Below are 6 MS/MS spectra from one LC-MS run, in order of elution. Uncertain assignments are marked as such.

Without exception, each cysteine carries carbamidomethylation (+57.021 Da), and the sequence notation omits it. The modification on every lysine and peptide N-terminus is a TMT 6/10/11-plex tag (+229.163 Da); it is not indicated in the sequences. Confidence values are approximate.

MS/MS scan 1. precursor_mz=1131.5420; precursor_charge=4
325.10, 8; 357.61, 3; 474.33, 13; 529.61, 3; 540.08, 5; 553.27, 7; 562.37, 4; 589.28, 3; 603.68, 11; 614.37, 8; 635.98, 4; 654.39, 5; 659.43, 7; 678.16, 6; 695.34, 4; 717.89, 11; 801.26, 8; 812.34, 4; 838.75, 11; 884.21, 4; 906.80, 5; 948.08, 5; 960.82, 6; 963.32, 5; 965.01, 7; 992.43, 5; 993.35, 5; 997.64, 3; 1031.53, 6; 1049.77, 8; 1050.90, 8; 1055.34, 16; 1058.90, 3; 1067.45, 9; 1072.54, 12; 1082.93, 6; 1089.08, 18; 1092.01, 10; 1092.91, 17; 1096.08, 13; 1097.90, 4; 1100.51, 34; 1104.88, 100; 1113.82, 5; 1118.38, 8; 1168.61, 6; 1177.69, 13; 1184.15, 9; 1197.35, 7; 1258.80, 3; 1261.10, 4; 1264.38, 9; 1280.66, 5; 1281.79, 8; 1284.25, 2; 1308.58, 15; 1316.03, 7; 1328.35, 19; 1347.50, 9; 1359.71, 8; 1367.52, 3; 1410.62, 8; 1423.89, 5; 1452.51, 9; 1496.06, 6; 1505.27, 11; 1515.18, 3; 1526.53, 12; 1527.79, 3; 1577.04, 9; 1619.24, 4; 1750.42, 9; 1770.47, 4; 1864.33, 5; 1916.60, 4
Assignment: unassigned

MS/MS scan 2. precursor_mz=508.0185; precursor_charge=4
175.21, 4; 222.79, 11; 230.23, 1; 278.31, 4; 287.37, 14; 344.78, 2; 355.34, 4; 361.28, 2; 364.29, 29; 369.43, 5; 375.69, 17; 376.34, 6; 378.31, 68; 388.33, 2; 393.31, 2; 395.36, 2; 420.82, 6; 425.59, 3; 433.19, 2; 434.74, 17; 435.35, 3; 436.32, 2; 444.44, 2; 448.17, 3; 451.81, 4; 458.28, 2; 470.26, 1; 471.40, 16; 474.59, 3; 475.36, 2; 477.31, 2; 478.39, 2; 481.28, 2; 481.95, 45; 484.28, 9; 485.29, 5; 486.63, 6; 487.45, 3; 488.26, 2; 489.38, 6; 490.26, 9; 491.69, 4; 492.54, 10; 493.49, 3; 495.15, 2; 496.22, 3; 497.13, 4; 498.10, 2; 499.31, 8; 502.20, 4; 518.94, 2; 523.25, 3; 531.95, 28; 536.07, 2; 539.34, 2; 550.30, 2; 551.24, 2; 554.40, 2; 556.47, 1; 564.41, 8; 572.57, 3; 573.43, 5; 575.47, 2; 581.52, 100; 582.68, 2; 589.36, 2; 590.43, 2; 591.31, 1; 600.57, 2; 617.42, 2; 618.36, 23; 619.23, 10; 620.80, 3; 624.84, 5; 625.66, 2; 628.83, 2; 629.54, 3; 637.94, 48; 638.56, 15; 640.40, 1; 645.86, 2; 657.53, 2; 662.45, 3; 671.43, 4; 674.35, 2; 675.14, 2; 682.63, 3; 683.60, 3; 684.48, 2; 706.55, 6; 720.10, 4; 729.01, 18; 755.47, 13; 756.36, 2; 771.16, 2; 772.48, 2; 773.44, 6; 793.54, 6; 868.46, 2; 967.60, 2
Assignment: MQEHIVCLTDEIRR 99%
Fragment assignments: 175.21: y1, 222.79: y3²⁺, 287.37: y4²⁺, 361.28: b1, 378.31: b4²⁺, 434.74: b5²⁺, 444.44: y3, 451.81: y7²⁺, 471.40: b2-H2O or y11³⁺, 484.28: b6²⁺, 489.38: b2, 531.95: y8²⁺, 564.41: b7²⁺, 573.43: y4, 581.52: y9²⁺, 590.43: a3, 618.36: b3, 619.23: b3 iso1, 637.94: y10²⁺, 706.55: y11²⁺, 729.01: b10²⁺, 755.47: b4, 756.36: b4 iso1, 793.54: b11²⁺, 967.60: b6

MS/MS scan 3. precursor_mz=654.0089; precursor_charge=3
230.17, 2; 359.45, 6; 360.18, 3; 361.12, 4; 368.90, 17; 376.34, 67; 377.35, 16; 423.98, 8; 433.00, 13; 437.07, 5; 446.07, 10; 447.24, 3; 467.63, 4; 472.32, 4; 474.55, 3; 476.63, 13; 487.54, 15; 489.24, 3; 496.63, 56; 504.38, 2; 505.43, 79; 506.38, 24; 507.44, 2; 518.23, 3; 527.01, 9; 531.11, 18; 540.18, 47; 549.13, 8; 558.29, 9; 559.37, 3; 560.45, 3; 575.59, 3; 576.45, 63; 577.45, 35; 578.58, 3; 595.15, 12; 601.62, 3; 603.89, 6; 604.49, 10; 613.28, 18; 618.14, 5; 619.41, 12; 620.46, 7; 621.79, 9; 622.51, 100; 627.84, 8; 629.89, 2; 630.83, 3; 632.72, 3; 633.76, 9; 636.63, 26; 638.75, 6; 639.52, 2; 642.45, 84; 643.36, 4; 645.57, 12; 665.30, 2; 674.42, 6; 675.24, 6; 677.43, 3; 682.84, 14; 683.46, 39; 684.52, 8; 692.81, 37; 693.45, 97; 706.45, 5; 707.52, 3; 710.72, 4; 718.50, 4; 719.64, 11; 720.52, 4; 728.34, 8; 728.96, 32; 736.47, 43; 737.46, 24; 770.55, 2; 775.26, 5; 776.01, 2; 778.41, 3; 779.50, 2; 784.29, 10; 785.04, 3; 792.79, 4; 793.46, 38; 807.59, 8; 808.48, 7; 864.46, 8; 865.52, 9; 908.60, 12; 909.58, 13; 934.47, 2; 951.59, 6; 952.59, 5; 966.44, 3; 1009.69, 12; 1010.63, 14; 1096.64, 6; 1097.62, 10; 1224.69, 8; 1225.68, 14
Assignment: ELFSTTTSQCAEK 99%
Fragment assignments: 368.90: y4²⁺, 376.34: y1, 377.35: y1 iso1, 433.00: y5²⁺, 446.07: b6-H2O²⁺, 472.32: b2, 476.63: y6²⁺, 496.63: b7-H2O²⁺, 505.43: y2, 506.38: y2 iso1, 527.01: y7²⁺, 540.18: b8-H2O²⁺, 549.13: b8²⁺, 576.45: y3, 613.28: b9²⁺, 619.41: b3, 627.84: y9²⁺, 692.81: b10²⁺, 706.45: b4, 718.50: y4-H2O, 719.64: b11-H2O²⁺, 728.34: b11²⁺, 736.47: y4, 737.46: y4 iso1, 807.59: b5, 864.46: y5, 908.60: b6, 951.59: y6, 1009.69: b7, 1096.64: b8, 1224.69: b9

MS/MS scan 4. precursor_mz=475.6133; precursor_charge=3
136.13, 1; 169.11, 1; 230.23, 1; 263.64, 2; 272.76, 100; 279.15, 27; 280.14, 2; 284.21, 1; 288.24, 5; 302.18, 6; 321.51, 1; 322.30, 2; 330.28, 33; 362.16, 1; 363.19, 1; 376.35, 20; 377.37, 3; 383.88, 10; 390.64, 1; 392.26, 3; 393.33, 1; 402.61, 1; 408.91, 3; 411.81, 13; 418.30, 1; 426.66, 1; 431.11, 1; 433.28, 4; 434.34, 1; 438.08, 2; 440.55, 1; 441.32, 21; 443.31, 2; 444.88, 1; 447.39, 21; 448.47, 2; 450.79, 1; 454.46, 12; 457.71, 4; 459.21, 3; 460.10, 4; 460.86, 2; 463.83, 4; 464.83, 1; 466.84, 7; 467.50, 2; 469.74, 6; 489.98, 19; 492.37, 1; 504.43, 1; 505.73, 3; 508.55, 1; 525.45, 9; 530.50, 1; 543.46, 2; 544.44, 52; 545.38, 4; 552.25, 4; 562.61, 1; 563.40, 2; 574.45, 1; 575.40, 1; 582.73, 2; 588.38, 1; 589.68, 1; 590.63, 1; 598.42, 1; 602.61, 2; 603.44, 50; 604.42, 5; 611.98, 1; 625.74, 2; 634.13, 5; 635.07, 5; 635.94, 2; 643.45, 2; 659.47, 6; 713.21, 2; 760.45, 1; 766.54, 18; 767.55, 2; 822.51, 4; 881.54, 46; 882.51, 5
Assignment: M(+15.99)LIYDPAK 99%
Fragment assignments: 272.76: y3²⁺, 330.28: y4²⁺, 376.35: y1, 383.88: b4²⁺, 411.81: y5²⁺, 441.32: b5²⁺, 447.39: y2, 448.47: y2 iso1, 489.98: b6²⁺, 544.44: y3, 545.38: y3 iso1, 603.44: b3, 604.42: b3 iso1, 659.47: y4, 766.54: b4, 767.55: b4 iso1, 822.51: y5, 881.54: b5, 882.51: b5 iso1

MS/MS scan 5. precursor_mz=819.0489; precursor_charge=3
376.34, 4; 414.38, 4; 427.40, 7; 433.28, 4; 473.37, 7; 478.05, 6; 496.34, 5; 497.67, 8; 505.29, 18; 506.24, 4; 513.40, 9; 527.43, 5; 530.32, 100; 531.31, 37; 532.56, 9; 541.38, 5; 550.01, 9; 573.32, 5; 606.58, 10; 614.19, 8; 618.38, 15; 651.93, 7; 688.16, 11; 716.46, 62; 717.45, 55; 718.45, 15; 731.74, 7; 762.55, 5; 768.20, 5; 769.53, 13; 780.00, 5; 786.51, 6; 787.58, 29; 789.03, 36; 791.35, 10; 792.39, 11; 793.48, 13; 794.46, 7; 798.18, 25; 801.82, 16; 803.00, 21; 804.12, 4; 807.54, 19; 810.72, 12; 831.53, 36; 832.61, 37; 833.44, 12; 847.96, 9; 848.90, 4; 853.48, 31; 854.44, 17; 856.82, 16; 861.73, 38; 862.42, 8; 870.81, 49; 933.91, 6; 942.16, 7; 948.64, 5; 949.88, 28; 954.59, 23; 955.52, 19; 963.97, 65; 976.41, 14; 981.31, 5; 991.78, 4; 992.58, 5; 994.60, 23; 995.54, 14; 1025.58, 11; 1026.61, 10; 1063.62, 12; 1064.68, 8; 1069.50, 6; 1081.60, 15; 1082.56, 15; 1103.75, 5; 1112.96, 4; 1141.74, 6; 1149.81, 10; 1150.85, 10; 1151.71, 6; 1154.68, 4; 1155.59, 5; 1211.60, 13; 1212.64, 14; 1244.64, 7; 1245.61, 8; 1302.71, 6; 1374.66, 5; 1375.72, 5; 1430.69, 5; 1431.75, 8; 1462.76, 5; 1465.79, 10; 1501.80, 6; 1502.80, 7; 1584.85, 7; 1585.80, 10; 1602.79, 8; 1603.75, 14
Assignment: CDLVNYSYGEATHWPNSGR 99%
Fragment assignments: 427.40: y7²⁺, 433.28: y4, 505.29: b2, 506.24: b2 iso1, 513.40: y9²⁺ or y5-NH3, 530.32: y5, 531.31: y5 iso1, 606.58: y11²⁺, 618.38: b3, 688.16: y12²⁺, 716.46: y6, 801.82: b12²⁺, 831.53: b5, 853.48: y7, 854.44: y7 iso1, 870.81: b13²⁺, 954.59: y8, 976.41: y17²⁺ or b6-H2O, 994.60: b6, 995.54: b6 iso1, 1025.58: y9, 1063.62: b7-H2O, 1064.68: b7-H2O iso1, 1081.60: b7, 1154.68: y10, 1211.60: y11, 1244.64: b8, 1374.66: y12, 1430.69: b10, 1501.80: b11, 1502.80: b11 iso1, 1584.85: b12-H2O, 1585.80: b12-NH3, 1602.79: b12

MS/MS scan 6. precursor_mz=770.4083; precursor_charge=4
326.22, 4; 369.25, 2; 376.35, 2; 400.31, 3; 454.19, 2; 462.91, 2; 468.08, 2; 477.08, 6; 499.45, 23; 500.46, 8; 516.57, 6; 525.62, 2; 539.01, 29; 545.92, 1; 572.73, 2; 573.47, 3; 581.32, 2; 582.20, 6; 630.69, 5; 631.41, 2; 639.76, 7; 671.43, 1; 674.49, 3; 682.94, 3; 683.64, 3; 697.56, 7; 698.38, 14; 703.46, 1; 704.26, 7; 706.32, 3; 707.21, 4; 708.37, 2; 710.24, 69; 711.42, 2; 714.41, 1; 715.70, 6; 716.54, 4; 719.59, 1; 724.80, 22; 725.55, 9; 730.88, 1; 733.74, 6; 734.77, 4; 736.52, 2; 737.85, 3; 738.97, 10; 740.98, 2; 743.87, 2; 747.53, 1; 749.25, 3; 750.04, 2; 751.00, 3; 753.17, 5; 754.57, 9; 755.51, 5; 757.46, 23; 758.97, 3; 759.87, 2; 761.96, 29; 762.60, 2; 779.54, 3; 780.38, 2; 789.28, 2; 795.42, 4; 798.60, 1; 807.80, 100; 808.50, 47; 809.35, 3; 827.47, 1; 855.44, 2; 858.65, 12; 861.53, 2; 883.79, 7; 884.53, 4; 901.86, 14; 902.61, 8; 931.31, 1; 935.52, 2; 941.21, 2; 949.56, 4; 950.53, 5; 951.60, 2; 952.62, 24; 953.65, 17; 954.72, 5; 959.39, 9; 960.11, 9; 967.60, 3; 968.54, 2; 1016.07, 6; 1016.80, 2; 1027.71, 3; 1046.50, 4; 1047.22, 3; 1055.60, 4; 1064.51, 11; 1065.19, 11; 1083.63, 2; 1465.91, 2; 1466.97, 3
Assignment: VAVPTGPTPLDSTPPGGAPHPLTGQEEAR 90%
Fragment assignments: 400.31: b2, 499.45: b3, 500.46: b3 iso1, 539.01: y16³⁺, 697.56: b5, 754.57: b6, 755.51: b6 iso1, 758.97: y15²⁺, 807.80: y16²⁺, 901.86: y18²⁺, 952.62: b8, 953.65: b8 iso1, 959.39: y19²⁺, 1064.51: y21²⁺, 1465.91: b13

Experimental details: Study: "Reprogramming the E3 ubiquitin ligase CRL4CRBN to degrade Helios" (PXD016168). The biological material was derived from Homo sapiens. For digestion, trypsin was used. Spectra from Orbitrap Fusion Lumos, fragmentation method CID. Low-resolution MS/MS; allow 0.5 m/z on fragment masses.